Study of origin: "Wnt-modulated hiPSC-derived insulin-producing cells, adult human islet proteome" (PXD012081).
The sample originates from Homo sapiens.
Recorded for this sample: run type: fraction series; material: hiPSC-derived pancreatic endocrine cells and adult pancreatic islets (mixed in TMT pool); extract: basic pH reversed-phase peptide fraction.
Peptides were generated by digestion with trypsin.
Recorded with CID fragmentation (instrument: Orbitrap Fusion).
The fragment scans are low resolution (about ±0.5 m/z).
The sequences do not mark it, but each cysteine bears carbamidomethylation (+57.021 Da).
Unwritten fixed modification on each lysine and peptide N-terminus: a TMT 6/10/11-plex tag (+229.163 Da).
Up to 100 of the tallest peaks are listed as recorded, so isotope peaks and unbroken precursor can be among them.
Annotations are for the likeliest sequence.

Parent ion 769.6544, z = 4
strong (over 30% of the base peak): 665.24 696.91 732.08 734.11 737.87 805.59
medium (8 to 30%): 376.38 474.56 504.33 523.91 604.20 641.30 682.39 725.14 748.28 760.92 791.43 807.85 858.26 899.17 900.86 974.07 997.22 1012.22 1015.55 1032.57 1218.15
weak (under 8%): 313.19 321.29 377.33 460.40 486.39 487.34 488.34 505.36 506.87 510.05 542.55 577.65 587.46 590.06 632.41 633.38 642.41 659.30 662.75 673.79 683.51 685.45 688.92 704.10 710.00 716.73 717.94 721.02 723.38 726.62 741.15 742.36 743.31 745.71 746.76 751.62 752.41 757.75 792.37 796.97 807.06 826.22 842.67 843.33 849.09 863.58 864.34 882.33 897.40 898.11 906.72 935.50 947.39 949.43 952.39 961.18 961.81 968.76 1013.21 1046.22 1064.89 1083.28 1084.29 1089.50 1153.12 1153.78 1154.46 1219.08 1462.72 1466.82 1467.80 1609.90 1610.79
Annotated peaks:
376.38 y1
377.33 y1 isotope
474.56 b4++
504.33 y2
505.36 y2 isotope
523.91 b5++
587.46 b1
604.20 b6++
641.30 y3
642.41 y3 isotope
685.45 y10++
725.14 y11-H2O++
732.08 b9++
734.11 y11++
805.59 b10++
807.85 y12++
858.26 b19+++
897.40 b12++
900.86 b20+++
935.50 y15++
947.39 b4
997.22 b14++
1015.55 y16++
1032.57 b15++
1153.78 b17++
1154.46 y8
1218.15 b18++
1462.72 b9
1466.82 y11
1467.80 y11 isotope
1609.90 b10
1610.79 b10 isotope
Match: KACEVCGQAFPSQAALEEHQK (confidence 99%)
Modified residues: only the fixed ones
Elemental formula: C124[13C]12H218N33[15N]3O40S2
Calculated mass: 3074.5886 Da
Error: -0.0 ppm
Intensity explained: 52%
Bond coverage: 15 of 20
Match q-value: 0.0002
Protein's organism: Homo sapiens
Neutral mass: 3074.588 Da
Order not shown by the fragments: A2-E4, G7-A9, L16-E17